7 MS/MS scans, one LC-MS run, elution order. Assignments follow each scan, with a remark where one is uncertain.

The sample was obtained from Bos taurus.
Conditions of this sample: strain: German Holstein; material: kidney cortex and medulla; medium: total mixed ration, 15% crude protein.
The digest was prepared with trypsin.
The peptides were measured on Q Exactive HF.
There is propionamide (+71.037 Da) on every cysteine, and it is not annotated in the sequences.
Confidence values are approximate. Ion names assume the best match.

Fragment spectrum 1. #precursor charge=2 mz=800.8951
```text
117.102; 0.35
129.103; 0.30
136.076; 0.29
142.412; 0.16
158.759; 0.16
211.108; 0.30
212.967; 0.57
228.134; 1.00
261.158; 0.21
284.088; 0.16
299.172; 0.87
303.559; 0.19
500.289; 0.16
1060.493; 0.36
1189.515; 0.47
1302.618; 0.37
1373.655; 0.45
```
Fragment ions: {"y(2)": 261.158, "y(9)": 1060.493, "y(10)": 1189.515, "y(11)": 1302.618, "y(12)": 1373.655, "b(2)": 228.134, "b(3)": 299.172, "y(1)-H2O": 129.103, "b(2)-NH3": 211.108}
Ranked matches:
1. VQALEE(me)ANNDLENK	very low
2. VQALEEANNDLE(me)NK	very low
Observed mass: 1599.776 Da

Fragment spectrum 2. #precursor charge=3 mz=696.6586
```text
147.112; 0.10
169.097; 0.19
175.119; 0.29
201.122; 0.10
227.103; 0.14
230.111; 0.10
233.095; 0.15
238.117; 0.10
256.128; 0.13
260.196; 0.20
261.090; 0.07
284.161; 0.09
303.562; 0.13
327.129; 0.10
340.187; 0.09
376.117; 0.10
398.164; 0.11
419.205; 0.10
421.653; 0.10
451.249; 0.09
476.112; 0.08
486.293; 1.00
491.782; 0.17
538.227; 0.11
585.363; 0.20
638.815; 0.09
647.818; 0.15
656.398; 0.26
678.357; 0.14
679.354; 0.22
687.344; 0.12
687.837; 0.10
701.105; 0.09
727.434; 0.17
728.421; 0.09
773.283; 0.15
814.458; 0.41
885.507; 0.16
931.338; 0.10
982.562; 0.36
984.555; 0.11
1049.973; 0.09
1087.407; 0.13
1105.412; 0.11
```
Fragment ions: {"y(1)": 147.112, "y(2)": 260.196, "y(4)": 486.293, "y(5)": 585.363, "y(6)": 656.398, "y(7)": 727.434, "y(8)": 814.458, "y(9)": 885.507, "y(10)": 982.562, "y(10)++": 491.782, "b(2)": 261.090, "b(3)": 376.117, "b(7)": 773.283, "b(9)": 931.338, "b(11)": 1105.412, "b(11)-H2O": 1087.407, "a(2)": 233.095, "internal-PA": 169.097, "internal-PE": 227.103, "internal-ASA": 230.111, "internal-SPA-H2O": 238.117, "internal-SPA": 256.128, "internal-PEL": 340.187, "internal-PDQG": 398.164}
Ranked matches:
1. MEDPDQGSASSPASAAVPELK selected as M+1	very high
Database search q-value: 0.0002
Observed mass: 2086.954 Da (M+1 peak)

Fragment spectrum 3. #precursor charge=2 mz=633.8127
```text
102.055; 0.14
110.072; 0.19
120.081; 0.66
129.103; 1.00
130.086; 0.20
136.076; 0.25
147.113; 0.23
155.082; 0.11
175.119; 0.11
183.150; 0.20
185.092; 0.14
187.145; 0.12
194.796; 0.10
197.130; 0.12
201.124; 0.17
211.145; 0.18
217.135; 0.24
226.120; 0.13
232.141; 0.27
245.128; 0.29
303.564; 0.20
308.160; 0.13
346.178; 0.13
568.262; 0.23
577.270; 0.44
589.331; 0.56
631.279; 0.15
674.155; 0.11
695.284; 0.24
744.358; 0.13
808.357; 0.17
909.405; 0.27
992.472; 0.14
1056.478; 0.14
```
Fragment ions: {"y(1)": 175.119, "y(2)": 232.141, "y(6)": 695.284, "y(7)": 808.357, "y(8)": 909.405, "y(9)": 1056.478, "y(10)++": 577.270, "b(2)": 211.145, "y(6)-CH4SO": 631.279, "y(10)-H2O++": 568.262, "a(2)": 183.150, "internal-PFT": 346.178, "F immonium": 120.081}
Ranked matches:
1. IPFTLSM(ox)NN(deam)GR	moderate
2. IPFTLSM(ox)N(deam)NGR	very low
Observed mass: 1265.611 Da

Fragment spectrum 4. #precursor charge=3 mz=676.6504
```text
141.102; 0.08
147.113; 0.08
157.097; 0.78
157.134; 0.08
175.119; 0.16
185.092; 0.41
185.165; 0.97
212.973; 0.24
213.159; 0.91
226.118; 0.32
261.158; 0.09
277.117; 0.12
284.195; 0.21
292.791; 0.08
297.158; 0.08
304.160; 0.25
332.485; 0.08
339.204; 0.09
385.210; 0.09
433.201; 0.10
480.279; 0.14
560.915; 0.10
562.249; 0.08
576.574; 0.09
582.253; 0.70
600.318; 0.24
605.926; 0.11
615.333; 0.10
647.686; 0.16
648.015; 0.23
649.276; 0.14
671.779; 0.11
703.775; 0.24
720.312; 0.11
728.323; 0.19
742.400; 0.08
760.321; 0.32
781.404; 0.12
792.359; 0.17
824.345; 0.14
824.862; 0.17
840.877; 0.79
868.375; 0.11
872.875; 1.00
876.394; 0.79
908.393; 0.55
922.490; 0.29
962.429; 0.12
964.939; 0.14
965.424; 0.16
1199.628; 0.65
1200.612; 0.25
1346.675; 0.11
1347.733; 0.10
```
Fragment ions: {"y(1)": 175.119, "y(2)": 304.160, "y(3)": 433.201, "y(4)": 562.249, "y(5)": 649.276, "y(6)": 720.312, "y(12)++": 703.775, "y(13)++": 760.321, "y(14)++": 824.345, "y(15)++": 872.875, "y(15)+++": 582.253, "y(16)++": 908.393, "y(17)++": 964.939, "b(2)": 213.159, "b(3)": 284.195, "y(12)-CH4SO++": 671.779, "y(13)-CH4SO++": 728.323, "y(15)-CH4SO++": 840.877, "y(16)-CH4SO++": 876.394, "a(2)": 185.165, "internal-PQI": 339.204}
Ranked matches:
1. VLAPQISFGPEM(ox)ASEEER, carrying a sodium ion in place of a proton (+21.982 Da) at an undetermined site	high
Observed mass: 2026.929 Da

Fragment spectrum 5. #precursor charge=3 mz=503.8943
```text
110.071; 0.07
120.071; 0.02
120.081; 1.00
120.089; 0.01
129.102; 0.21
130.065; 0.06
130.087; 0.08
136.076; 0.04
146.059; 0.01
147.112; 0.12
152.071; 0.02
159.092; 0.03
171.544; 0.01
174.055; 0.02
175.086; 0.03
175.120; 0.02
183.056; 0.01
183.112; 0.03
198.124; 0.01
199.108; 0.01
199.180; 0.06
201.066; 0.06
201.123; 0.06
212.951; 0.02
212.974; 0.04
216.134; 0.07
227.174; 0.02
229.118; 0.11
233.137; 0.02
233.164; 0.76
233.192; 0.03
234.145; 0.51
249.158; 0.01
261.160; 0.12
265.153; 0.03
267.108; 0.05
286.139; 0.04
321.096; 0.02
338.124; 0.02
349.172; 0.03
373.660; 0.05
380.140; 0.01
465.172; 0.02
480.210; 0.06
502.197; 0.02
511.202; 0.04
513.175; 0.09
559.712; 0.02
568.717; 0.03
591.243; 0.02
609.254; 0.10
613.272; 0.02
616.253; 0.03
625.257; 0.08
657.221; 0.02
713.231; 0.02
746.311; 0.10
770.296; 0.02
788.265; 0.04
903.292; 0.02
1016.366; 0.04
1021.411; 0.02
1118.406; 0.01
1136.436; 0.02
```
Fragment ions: {"y(1)": 147.112, "y(2)": 234.145, "y(3)": 349.172, "y(3)++": 175.086, "y(4)": 480.210, "y(5)": 609.254, "y(6)": 746.311, "y(6)++": 373.660, "y(8)": 1021.411, "y(8)++": 511.202, "y(9)": 1136.436, "y(9)++": 568.717, "y(10)++": 625.257, "b(2)": 261.160, "y(1)-H2O": 129.102, "y(1)-NH3": 130.087, "y(2)-H2O": 216.134, "y(5)-H2O": 591.243, "y(8)-H2O++": 502.197, "y(9)-H2O": 1118.406, "y(9)-H2O++": 559.712, "y(10)-H2O++": 616.253, "a(2)": 233.164, "internal-IL-CO": 199.180, "internal-LD-CO": 201.123, "internal-IL": 227.174, "internal-LD": 229.118, "internal-HE": 267.108, "internal-LDG": 286.139, "internal-HEMD": 513.175, "H immonium": 110.071, "F immonium": 120.081, "W immonium": 159.092}
Ranked matches:
1. FILDGW(diox)HEMDSK	high
Mass error: +0.3 ppm
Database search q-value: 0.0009
Observed mass: 1508.661 Da

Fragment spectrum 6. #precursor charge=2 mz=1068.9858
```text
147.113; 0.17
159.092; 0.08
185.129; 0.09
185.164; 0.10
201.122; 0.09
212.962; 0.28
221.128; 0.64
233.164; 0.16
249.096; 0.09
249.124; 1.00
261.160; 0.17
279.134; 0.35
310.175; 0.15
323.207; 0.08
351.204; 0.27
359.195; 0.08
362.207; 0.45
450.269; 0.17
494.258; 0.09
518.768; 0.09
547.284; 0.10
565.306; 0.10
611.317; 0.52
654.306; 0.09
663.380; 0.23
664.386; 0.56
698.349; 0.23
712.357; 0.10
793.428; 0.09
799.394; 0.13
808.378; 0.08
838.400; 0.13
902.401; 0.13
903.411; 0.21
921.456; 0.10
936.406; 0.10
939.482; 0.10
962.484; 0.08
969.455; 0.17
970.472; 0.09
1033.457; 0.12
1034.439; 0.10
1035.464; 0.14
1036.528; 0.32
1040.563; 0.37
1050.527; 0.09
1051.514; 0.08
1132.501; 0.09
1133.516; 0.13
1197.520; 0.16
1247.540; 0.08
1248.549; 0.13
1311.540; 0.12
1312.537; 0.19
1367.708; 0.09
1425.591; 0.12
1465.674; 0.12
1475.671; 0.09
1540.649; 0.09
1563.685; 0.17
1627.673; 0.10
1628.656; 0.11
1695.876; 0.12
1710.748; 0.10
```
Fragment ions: {"y(1)": 147.113, "y(2)": 310.175, "y(5)": 611.317, "y(6)": 698.349, "y(8)": 902.401, "y(9)": 1033.457, "y(11)": 1311.540, "b(2)": 249.124, "b(3)": 362.207, "y(11)-CH4SO": 1247.540, "a(2)": 221.128, "y(8) isotope": 903.411, "y(11)-CH4SO isotope": 1248.549, "y(11) isotope": 1312.537}
Ranked matches:
1. TFIFSDLDYMGM(ox)SPGFYK selected as M+2	very high
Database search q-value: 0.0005
Observed mass: 2135.957 Da (M+2 peak)

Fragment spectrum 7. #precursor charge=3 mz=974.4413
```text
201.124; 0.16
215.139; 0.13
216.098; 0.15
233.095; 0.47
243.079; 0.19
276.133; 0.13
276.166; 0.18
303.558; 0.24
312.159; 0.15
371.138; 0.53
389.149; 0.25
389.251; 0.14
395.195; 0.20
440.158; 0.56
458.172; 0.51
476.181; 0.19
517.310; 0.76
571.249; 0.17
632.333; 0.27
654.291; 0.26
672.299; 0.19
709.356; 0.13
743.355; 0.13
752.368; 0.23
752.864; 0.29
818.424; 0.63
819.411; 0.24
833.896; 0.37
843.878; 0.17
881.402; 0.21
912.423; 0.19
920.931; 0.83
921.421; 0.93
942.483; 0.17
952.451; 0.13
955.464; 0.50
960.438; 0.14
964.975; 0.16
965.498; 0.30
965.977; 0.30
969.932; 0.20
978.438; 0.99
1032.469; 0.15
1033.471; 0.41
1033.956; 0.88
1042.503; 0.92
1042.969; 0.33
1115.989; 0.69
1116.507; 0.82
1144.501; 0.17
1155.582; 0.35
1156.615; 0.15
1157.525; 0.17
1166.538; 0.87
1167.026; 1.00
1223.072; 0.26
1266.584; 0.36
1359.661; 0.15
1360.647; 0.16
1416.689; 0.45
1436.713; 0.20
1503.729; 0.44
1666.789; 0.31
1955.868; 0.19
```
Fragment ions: {"y(2)": 276.166, "y(3)": 389.251, "y(4)": 517.310, "y(5)": 632.333, "y(6)": 818.424, "y(7)": 955.464, "y(8)": 1042.503, "y(9)": 1155.582, "y(11)": 1359.661, "y(12)": 1416.689, "y(13)": 1503.729, "y(13)++": 752.368, "y(14)": 1666.789, "y(14)++": 833.896, "y(15)++": 920.931, "y(16)": 1955.868, "y(16)++": 978.438, "y(18)++": 1115.989, "y(19)++": 1166.538, "y(20)++": 1223.072, "y(21)++": 1266.584, "b(3)": 389.149, "b(4)": 476.181, "y(13)-H2O++": 743.355, "y(15)-NH3++": 912.423, "y(16)-NH3++": 969.932, "y(17)-H2O++": 1033.471, "y(17)-NH3++": 1033.956, "y(19)-H2O++": 1157.525, "b(2)-H2O": 243.079, "b(3)-H2O": 371.138, "b(4)-H2O": 458.172, "b(5)-H2O": 571.249, "b(6)-H2O": 672.299, "a(2)": 233.095, "internal-SL": 201.124, "internal-LT": 215.139, "internal-QS": 216.098, "internal-FQ": 276.133, "y(13)++ isotope": 752.864}
Ranked matches:
1. EMQSLTFQN(deam)CYSGGFLSHWDQLTR selected as M+1	high
Observed mass: 2920.302 Da (M+1 peak)